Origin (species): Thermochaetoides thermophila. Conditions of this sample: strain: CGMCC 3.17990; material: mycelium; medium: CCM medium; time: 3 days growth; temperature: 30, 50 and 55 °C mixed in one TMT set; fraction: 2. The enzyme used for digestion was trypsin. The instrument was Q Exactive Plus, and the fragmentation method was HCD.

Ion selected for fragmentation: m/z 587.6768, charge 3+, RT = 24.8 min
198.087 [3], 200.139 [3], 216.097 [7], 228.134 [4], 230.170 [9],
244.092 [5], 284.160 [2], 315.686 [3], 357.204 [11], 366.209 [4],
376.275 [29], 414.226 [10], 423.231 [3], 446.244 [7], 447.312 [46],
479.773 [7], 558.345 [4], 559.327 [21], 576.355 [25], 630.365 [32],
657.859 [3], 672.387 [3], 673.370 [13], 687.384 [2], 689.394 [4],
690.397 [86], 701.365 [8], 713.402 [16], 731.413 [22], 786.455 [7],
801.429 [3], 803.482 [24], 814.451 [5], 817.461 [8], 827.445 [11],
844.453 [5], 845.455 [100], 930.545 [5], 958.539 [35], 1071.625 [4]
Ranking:
- (+229.16)-SELATNIINEAK(+229.16): 99%
Modified residues: a TMT 6/10/11-plex tag on the N-terminus and a TMT 6/10/11-plex tag on K12; Formula: C71[13C]8H135N17[15N]2O25; Calculated mass: 1760.0086 Da; Error: +0.0 ppm; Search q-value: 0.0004; Taxon: Chaetomium thermophilum; Measured neutral mass: 1760.009 Da; Stretches of unproven order: S1-E2
Ion assignments:
198.087 [3] int TN-H2O, 200.139 [3] int NI-CO, 216.097 [7] int TN, 228.134 [4] int NI, 230.170 [9] intact tag,
244.092 [5] int NE, 284.160 [2] n/a, 315.686 [3] n/a, 357.204 [11] n/a, 366.209 [4] n/a,
376.275 [29] y1, 414.226 [10] n/a, 423.231 [3] n/a, 446.244 [7] b2, 447.312 [46] y2,
479.773 [7] n/a, 558.345 [4] y3-H2O, 559.327 [21] b3, 576.355 [25] y3, 630.365 [32] b4,
657.859 [3] n/a, 672.387 [3] y4-H2O, 673.370 [13] y4-NH3, 687.384 [2] n/a, 689.394 [4] n/a,
690.397 [86] y4, 701.365 [8] n/a, 713.402 [16] b5-H2O, 731.413 [22] b5, 786.455 [7] y5-NH3,
801.429 [3] n/a, 803.482 [24] y5, 814.451 [5] n/a, 817.461 [8] a6, 827.445 [11] b6-H2O,
844.453 [5] n/a, 845.455 [100] b6, 930.545 [5] a7, 958.539 [35] b7, 1071.625 [4] b8